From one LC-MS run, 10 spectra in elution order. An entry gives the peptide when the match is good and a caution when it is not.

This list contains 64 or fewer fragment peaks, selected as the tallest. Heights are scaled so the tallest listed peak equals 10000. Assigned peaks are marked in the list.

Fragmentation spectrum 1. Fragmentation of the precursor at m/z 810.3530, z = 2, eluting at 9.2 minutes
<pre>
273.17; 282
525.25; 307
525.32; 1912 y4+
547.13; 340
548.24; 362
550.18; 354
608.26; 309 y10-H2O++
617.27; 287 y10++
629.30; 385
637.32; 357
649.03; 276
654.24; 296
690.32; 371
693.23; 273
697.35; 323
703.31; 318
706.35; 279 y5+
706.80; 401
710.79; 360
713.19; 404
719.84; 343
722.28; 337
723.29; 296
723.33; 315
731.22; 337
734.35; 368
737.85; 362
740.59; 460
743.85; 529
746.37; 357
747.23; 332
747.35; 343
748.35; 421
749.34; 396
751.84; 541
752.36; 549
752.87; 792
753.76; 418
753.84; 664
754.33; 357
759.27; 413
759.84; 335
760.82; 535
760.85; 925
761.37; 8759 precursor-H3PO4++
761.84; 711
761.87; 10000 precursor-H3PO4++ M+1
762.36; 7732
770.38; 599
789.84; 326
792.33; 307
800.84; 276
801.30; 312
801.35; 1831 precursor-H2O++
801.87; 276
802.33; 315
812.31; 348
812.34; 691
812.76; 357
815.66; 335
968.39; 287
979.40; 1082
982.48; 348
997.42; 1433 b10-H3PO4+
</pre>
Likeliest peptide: LSGEHSESST[Phospho]PRPR
Confidence in the match: 0.45
Alternative assignments: LSGEHSES[Phospho]STPRPR (0.05); LSGEHSESS[Phospho]TPRPR (0.05)

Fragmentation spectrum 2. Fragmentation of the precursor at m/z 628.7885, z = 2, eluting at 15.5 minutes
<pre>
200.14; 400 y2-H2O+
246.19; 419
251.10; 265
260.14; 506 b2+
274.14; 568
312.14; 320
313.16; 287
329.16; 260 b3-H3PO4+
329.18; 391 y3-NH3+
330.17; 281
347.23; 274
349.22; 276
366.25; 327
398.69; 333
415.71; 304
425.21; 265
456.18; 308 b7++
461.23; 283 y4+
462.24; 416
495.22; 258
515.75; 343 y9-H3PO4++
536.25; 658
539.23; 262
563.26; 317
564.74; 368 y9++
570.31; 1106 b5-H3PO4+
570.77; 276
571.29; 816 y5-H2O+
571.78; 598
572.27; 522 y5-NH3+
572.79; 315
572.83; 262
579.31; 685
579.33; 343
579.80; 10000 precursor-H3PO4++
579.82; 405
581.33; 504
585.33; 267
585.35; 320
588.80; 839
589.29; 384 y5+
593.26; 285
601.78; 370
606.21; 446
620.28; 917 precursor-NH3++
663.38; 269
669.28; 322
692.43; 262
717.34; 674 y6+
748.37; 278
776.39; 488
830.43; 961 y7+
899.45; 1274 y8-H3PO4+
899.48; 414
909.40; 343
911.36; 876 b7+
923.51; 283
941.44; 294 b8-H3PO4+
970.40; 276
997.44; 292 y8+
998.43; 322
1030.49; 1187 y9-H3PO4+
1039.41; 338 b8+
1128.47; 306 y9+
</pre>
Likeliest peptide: KMS[Phospho]LQQDQAK
Confidence in the match: 0.99
Alternative assignments: n/a
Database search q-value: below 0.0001

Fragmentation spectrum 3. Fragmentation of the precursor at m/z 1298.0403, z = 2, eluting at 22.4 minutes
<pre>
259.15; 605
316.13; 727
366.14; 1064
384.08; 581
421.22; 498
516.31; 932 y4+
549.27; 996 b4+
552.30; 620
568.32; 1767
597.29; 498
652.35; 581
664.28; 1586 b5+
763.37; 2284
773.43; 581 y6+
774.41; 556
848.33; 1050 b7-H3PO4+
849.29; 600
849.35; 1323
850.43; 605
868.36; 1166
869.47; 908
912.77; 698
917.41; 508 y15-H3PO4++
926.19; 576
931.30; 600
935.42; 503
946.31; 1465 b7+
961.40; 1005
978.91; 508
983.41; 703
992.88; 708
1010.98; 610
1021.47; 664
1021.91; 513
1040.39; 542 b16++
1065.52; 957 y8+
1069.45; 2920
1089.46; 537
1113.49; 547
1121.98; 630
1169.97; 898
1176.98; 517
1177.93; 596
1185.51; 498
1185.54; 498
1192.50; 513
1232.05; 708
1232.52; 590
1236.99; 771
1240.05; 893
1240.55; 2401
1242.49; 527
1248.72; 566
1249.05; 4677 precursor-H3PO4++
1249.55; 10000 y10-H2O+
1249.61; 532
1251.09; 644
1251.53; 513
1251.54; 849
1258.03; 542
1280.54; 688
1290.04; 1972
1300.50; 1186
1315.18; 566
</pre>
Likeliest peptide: KYQEDS[Phospho]DPERSDYEEQQLQK
Confidence in the match: 0.85
Alternative assignments: n/a
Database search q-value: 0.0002

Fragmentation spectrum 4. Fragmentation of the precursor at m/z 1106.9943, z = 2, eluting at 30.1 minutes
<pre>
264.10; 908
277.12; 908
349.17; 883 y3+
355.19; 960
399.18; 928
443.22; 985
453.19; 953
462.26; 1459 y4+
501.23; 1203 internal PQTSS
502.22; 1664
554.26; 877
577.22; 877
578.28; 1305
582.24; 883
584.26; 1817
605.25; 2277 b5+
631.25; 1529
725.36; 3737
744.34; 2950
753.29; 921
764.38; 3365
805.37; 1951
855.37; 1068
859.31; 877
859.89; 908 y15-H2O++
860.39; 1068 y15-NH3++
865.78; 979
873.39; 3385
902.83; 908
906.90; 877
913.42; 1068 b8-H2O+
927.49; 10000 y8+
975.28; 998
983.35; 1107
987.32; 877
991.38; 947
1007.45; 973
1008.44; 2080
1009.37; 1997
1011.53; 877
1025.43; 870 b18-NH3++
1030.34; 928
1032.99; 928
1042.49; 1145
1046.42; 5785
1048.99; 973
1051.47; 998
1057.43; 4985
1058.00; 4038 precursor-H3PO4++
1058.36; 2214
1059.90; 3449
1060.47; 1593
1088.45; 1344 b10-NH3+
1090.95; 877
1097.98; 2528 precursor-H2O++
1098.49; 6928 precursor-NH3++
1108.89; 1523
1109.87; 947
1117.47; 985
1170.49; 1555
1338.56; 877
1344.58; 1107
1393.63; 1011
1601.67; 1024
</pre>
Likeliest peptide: EAFEQPQTSST[Phospho]PPRDLDSK
Confidence in the match: 0.35
Alternative assignments: EAFEQPQTS[Phospho]STPPRDLDSK (0.10); EAFEQPQTSS[Phospho]TPPRDLDSK (0.10)

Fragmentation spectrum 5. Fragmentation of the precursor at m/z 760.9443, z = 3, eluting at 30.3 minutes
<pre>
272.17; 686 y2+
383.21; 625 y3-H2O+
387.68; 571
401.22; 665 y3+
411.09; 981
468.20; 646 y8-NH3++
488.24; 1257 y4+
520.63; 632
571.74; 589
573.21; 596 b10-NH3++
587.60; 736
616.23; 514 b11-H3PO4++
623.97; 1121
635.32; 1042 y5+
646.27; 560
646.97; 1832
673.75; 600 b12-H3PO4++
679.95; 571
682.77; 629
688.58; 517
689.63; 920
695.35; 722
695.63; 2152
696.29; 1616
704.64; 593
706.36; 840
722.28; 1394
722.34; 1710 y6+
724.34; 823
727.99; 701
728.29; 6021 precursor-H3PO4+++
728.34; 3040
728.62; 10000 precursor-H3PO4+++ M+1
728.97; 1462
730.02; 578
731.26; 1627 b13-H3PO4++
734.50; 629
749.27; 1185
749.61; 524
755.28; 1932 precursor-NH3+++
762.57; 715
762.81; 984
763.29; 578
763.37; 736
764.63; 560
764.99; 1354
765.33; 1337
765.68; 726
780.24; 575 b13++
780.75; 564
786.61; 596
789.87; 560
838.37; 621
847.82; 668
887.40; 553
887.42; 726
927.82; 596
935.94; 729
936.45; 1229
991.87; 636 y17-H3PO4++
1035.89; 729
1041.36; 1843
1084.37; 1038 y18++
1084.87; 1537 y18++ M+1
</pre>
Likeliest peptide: LSSSDRYS[Phospho]DAS[Phospho]DDSFSEPR
Confidence in the match: 0.15
Alternative assignments: LSSS[Phospho]DRYSDAS[Phospho]DDSFSEPR (0.15); LSSS[Phospho]DRYS[Phospho]DASDDSFSEPR (0.15); LSS[Phospho]SDRYSDAS[Phospho]DDSFSEPR (0.10)

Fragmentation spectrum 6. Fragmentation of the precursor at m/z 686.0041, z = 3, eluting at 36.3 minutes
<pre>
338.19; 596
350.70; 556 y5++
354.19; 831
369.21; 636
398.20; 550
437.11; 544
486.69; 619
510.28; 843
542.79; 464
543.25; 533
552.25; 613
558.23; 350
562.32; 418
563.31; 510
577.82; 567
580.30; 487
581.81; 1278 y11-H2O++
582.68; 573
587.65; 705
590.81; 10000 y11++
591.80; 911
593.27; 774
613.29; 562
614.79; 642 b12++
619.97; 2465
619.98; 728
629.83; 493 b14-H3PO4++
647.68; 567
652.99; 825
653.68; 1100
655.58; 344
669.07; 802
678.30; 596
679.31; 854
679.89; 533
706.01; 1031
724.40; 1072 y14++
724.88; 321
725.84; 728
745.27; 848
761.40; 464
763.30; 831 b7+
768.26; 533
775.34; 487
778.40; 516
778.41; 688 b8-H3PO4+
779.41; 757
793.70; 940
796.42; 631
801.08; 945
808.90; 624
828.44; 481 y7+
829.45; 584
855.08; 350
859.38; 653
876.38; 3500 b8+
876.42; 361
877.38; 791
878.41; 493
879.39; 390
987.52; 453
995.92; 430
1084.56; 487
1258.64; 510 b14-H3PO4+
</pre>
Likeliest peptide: T[Phospho]PKDSPGIPPSAGAHQLFR
Confidence in the match: 0.55
Alternative assignments: TPKDS[Phospho]PGIPPSAGAHQLFR (0.35)

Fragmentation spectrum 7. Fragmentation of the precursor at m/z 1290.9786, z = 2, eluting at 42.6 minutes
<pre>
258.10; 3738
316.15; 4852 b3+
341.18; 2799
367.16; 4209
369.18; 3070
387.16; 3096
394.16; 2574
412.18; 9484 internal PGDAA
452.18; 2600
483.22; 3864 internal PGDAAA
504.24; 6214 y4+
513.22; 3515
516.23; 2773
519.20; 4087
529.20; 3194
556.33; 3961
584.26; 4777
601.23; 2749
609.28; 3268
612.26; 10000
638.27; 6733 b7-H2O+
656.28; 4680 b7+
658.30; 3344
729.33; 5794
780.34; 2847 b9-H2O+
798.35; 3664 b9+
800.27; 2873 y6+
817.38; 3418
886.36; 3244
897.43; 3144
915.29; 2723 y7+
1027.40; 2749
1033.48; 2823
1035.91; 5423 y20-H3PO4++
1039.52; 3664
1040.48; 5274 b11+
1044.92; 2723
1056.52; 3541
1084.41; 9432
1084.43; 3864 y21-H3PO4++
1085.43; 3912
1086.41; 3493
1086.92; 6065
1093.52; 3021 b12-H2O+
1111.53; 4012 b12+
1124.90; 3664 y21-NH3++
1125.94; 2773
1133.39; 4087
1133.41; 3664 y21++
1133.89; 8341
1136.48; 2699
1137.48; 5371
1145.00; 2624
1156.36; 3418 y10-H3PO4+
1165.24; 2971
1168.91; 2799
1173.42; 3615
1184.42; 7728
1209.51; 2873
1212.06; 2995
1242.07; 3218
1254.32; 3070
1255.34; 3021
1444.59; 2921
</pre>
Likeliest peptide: DVTPGDAAAELATDGDS[Phospho]DT[Phospho]DEEAR
Confidence in the match: 0.65
Alternative assignments: DVTPGDAAAELAT[Phospho]DGDS[Phospho]DTDEEAR (0.15); DVTPGDAAAELAT[Phospho]DGDSDT[Phospho]DEEAR (0.10)

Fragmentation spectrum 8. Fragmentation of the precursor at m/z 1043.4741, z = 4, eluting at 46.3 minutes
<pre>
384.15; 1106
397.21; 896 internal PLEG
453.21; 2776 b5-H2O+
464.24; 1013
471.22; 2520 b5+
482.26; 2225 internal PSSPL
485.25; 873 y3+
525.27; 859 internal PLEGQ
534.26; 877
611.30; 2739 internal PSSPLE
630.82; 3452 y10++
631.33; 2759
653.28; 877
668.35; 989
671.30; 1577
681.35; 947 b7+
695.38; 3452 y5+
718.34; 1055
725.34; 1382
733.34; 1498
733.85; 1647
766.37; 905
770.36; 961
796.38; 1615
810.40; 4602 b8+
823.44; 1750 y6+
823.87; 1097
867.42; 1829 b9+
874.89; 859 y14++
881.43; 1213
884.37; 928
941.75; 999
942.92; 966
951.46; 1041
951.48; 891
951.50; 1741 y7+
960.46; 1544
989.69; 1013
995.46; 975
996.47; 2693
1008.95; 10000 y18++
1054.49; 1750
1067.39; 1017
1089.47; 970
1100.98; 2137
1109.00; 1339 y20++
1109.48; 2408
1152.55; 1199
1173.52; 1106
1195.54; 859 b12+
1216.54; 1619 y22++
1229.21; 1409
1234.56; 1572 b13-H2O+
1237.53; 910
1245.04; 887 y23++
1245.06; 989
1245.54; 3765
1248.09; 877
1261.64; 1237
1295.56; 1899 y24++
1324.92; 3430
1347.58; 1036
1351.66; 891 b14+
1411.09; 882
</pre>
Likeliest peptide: AQPSSPLEGQAEGVETTGSQEAPGGGHS[Phospho]PSPPDQQPIYFR
Confidence in the match: 0.45
Alternative assignments: AQPSSPLEGQAEGVETTGSQEAPGGGHSPS[Phospho]PPDQQPIYFR (0.45)

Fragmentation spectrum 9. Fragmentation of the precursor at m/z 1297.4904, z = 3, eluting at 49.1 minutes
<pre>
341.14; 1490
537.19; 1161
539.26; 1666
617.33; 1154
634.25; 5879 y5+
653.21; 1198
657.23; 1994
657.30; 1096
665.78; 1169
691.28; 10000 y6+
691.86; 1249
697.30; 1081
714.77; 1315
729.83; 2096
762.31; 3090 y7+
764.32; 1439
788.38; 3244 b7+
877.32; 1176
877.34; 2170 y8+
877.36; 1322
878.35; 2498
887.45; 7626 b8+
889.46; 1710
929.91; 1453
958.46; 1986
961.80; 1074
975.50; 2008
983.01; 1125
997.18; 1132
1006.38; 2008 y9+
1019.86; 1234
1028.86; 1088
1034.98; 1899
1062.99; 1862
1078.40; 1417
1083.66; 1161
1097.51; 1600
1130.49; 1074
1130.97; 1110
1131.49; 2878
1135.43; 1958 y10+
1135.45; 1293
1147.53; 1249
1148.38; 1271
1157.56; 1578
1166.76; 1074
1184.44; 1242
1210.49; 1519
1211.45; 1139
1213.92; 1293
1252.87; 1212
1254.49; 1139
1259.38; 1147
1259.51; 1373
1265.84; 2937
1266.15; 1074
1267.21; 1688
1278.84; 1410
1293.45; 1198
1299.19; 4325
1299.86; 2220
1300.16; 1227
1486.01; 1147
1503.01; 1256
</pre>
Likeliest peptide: IEPPTSYVSDGC[Carbamidomethyl]ADGEESDC[Carbamidomethyl]LT[Phospho]EYEEDAGPDC[Carbamidomethyl]SR
Confidence in the match: 0.30
Alternative assignments: IEPPTSYVSDGC[Carbamidomethyl]ADGEES[Phospho]DC[Carbamidomethyl]LTEYEEDAGPDC[Carbamidomethyl]SR (0.15); IEPPTSYVSDGC[Carbamidomethyl]ADGEESDC[Carbamidomethyl]LTEY[Phospho]EEDAGPDC[Carbamidomethyl]SR (0.05); IEPPTSYVS[Phospho]DGC[Carbamidomethyl]ADGEESDC[Carbamidomethyl]LTEYEEDAGPDC[Carbamidomethyl]SR (0.05)

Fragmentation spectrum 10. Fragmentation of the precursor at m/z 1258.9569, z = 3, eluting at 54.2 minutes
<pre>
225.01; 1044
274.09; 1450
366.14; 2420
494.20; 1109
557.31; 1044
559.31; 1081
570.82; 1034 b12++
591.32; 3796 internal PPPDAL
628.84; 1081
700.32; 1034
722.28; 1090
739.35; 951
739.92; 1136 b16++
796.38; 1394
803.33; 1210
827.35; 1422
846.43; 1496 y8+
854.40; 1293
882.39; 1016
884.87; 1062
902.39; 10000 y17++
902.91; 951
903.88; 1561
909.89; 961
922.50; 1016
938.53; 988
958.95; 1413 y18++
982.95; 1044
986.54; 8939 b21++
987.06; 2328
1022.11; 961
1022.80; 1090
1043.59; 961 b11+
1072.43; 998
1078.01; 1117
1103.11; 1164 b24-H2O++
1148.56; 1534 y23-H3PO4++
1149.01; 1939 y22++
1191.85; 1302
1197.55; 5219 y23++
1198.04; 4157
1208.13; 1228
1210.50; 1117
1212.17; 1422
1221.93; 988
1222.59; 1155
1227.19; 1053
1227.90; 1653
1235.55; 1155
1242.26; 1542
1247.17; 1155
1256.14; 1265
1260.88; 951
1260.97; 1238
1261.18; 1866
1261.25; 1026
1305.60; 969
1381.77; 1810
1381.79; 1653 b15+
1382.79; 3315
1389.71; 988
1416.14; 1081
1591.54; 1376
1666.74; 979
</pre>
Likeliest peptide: KPPGTPPPSALPLGAPPPDALPPGPTPEDS[Phospho]PSLETGSR
Confidence in the match: 0.55
Alternative assignments: n/a

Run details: organism=Homo sapiens. Proteins were cut into peptides with trypsin. Acquisition was done on autoflex.